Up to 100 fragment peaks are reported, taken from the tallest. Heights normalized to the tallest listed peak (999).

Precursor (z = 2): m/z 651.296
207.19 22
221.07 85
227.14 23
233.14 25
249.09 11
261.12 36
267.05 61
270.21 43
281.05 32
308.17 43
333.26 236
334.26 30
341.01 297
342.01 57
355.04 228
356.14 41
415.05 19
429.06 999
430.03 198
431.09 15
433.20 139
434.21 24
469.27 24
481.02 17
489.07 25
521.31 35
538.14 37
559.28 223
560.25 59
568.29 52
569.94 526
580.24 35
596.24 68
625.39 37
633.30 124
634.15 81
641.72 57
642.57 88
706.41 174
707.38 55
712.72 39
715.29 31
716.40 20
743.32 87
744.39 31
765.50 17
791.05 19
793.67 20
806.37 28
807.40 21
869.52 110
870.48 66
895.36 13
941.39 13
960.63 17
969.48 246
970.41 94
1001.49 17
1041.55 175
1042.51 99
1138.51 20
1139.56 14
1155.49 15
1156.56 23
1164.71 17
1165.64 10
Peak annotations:
333.26,y2
559.28,y4
706.41,y5
869.52,y6
1041.55,y7
521.31,y7^2
569.94,y8^2
261.12,b2
433.20,b3
596.24,b4
743.32,b5
969.48,b7
1155.49,b8
233.14,a2
568.29,a4
715.29,a5
642.57,p-H2O^2
434.21,b3 iso1
560.25,y4 iso1
707.38,y5 iso1
744.39,b5 iso1
870.48,y6 iso1
970.41,b7 iso1
1042.51,y7 iso1
Candidate: YPD[+57.0215]YFPEWK (highly likely, 90%)
Modified residues: carbamidomethylation on D3
Chemical formula: C65H80N12O17
Share of listed intensity explained: 48%
Cleavages seen: 7 of 8
Protein match: Actin-like protein ARP9 (ARP9, Q05123)
Protein's organism: Saccharomyces cerevisiae
Residues the ladder does not order: P6-E7

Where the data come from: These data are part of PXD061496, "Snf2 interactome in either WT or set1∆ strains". Sample: Saccharomyces cerevisiae. Protein cleavage by trypsin. The instrument in this experiment was Orbitrap Fusion. MS2 resolution: low (0.5 m/z tolerance).